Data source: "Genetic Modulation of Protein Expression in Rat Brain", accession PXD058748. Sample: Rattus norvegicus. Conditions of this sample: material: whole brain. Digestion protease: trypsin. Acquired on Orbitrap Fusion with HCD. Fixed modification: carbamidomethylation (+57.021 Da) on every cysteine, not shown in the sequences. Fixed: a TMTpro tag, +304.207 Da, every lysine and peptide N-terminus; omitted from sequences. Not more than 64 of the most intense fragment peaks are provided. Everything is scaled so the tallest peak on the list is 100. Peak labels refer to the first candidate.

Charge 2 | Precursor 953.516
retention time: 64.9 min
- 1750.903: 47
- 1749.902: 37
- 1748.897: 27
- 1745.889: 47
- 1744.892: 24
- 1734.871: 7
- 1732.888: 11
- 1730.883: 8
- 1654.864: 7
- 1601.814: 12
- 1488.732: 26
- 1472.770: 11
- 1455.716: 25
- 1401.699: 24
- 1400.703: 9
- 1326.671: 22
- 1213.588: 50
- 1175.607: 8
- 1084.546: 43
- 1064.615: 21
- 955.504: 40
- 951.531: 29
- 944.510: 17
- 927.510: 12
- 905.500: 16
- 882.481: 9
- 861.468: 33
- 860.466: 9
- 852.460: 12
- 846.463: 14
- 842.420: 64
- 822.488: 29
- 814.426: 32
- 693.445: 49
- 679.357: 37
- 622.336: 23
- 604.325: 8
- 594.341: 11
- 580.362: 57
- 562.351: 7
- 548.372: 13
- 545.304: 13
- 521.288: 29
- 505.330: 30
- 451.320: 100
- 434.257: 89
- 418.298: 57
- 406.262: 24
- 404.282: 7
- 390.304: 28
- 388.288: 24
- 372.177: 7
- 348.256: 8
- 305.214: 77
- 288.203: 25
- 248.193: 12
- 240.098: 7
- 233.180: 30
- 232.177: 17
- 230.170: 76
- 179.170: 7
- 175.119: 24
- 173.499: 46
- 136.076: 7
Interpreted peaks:
136.076: imm. Y
305.214: tag ion
372.177: LEE internal
406.262: a1
434.257: b1
451.320: y1
521.288: b2
562.351: y2-H2O
580.362: y2
594.341: a3
604.325: b3-H2O
622.336: b3
679.357: b4
693.445: y3
814.426: a5
822.488: y4
842.420: b5
927.510: a6
944.510: precursor-H2O++
951.531: y5
955.504: b6
1064.615: y6
1084.546: b7
1213.588: b8
1326.671: b9
1455.716: b10
1472.770: y10
Sequence: ESTGYLEELEK - 0.99
Modifications: only the fixed ones; Theoretical neutral mass: 1905.0228 Da; Explained intensity: 53%; Bond coverage: 10 of 10; Organism: Rattus norvegicus; Precursor neutral mass: 1905.017 Da